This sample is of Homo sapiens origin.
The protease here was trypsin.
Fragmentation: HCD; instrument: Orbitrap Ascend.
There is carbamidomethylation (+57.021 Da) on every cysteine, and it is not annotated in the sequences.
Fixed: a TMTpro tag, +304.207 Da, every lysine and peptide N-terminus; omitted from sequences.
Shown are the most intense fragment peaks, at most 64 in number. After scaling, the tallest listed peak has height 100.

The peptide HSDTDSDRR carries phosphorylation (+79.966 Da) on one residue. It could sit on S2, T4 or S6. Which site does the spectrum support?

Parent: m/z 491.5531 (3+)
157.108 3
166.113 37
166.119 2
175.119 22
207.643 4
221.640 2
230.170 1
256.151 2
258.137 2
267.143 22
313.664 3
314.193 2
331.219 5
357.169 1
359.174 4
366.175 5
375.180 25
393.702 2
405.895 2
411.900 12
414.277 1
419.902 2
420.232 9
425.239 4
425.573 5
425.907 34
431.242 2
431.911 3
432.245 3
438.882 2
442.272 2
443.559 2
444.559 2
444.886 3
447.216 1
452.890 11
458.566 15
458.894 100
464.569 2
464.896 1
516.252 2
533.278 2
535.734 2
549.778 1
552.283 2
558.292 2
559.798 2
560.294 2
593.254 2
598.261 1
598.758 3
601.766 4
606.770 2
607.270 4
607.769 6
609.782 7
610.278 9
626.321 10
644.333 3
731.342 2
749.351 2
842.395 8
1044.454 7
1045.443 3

The modification resides on S2; written in full, HS(+79.97)DTDSDRR. The ion evidence from y6²⁺ at 375.180 and y6 at 749.351 matches a modified S2 and not a modification on T4. S2 accounts for y4²⁺ at 267.143, y6²⁺ at 375.180 and y6 at 749.351, which S6 cannot do.

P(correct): 0.98
Fragment ions:
  157.108 y1-H2O
  166.113 y2²⁺
  175.119 y1
  221.640 b1²⁺
  256.151 b2-H3PO4²⁺
  258.137 y4-H2O²⁺
  267.143 y4²⁺
  313.664 b3-H3PO4²⁺
  314.193 y2-NH3
  331.219 y2
  366.175 y6-H2O²⁺
  375.180 y6²⁺
  414.277 a1
  442.272 b1
  458.894 p-H3PO4³⁺
  516.252 y4-NH3
  533.278 y4
  626.321 b3-H3PO4
  731.342 y6-H2O
  749.351 y6
  842.395 b5-H3PO4
  1044.454 b7-H3PO4